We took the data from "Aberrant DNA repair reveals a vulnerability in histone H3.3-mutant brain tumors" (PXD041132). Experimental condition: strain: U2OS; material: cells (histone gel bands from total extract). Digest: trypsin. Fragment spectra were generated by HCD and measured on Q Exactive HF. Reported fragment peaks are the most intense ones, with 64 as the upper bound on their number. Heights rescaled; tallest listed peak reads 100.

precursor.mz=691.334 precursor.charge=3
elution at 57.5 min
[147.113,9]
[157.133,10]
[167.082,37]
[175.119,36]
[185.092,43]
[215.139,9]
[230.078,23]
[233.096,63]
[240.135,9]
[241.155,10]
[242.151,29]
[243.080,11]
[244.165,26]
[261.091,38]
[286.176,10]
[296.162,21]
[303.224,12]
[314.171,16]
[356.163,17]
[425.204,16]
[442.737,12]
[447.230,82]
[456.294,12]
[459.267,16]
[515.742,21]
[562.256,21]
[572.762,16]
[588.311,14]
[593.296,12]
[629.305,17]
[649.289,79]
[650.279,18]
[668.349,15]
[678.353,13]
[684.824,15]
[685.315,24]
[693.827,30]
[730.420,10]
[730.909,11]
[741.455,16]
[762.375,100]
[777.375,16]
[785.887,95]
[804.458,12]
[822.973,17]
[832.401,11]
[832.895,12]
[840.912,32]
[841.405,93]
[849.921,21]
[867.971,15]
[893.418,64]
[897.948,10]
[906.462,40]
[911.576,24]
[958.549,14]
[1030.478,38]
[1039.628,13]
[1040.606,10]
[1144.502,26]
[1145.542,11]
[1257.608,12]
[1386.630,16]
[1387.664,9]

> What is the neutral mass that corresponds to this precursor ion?
Multiplying (m/z − 1.00728) by 3 gives a neutral mass of 2070.980 Da.

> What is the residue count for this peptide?
The peptide is 17 residues long.

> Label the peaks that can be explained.
175.12: y1
233.10: a2
242.15: LQ internal
243.08: b2-H2O
261.09: b2
286.18: K(prop)E-CO internal
296.16: K(prop)E-H2O internal
314.17: K(prop)E internal
356.16: b3-H2O
447.23: y4
515.74: y9++
562.26: y5
572.76: y10++
629.31: y11++
649.29: y6
668.35: b5-H2O
684.82: y12-H2O++
685.32: y12-NH3++
693.83: y12++
762.38: y7
777.38: y13-NH3++
785.89: y13++
840.91: y14-H2O++
841.41: y14-NH3++
849.92: y14++
893.42: y8
897.95: y15-NH3++
906.46: y15++
1030.48: y9
1144.50: y10
1257.61: y11
1386.63: y12

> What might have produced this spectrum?
EMLQK(prop)ELNHMLSDTGNR
Confidence in the match: 90%
Not ruled out: none

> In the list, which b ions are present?
b2.

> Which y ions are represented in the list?
y1, y4, y5, y6, y7, y8, y9, y10, y11, y12, y13, y14 and y15.

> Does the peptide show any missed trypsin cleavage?
Zero missed sites.

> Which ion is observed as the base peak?
Assignment for m/z 762.375: y7, i.e. the last 7 residues (LSDTGNR), charge 1+.